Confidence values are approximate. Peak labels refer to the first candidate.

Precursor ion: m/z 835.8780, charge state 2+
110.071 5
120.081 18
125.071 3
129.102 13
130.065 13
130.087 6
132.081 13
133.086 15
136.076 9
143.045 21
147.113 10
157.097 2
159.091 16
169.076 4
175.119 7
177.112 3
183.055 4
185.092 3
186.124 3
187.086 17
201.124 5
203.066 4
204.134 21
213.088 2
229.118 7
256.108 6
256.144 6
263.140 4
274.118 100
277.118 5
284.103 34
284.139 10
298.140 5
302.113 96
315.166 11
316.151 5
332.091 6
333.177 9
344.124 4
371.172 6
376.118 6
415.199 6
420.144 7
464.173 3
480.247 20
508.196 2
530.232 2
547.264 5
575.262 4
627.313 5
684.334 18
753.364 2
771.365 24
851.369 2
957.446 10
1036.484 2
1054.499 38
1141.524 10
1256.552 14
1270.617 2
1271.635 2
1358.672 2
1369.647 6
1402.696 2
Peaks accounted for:
m/z 147.113: y1+ +K
m/z 204.134: y2+ +G
m/z 333.177: y3+ +E
m/z 480.247: y4+ +F
m/z 627.313: y5+ +F
m/z 684.334: y6+ +G
m/z 771.365: y7+ +S
m/z 957.446: y8+ +W
m/z 1054.499: y9+ +P
m/z 1141.524: y10+ +S
m/z 1256.552: y11+ +D
m/z 1369.647: y12+ +L
m/z 302.113: b2+ +DW
m/z 415.199: b3+ +L
m/z 129.102: y1-H2O+
m/z 130.087: y1-NH3+
m/z 186.124: y2-H2O+
m/z 315.166: y3-H2O+
m/z 316.151: y3-NH3+
m/z 753.364: y7-H2O+
m/z 1036.484: y9-H2O+
m/z 284.103: b2-H2O+
m/z 274.118: a2+
m/z 157.097: internal-SP-CO
m/z 185.092: internal-SP
m/z 201.124: internal-LD-CO
m/z 203.066: internal-DS
m/z 229.118: internal-LD
m/z 256.144: internal-PW-CO
m/z 277.118: internal-FE
m/z 284.139: internal-PW
m/z 371.172: internal-SPW
m/z 575.262: internal-PWSGF
m/z 120.081: Imm-F
m/z 159.091: Imm-W
Sequence: DWLDSPWSGFFEGK, very strong
Elemental formula: C80H103N17O23 | Error: +0.1 ppm | Share of listed intensity explained: 76% | Bonds covered: 12 of 13 | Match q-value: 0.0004 | Measured neutral mass: 1669.741 Da | Order taken from the database: D1-W2

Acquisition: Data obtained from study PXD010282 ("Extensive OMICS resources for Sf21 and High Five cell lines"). Species in the dataset: Spodoptera frugiperda and Trichoplusia ni. Sample conditions: strain: Sf21; material: cells; extract: tryptic peptides, high pH reversed-phase prefractionated; method: MaxQuant Andromeda peak list, HCD FTMS. Cleavage enzyme: trypsin. Fragments with a clear isotope pattern were recalculated as singly charged ions.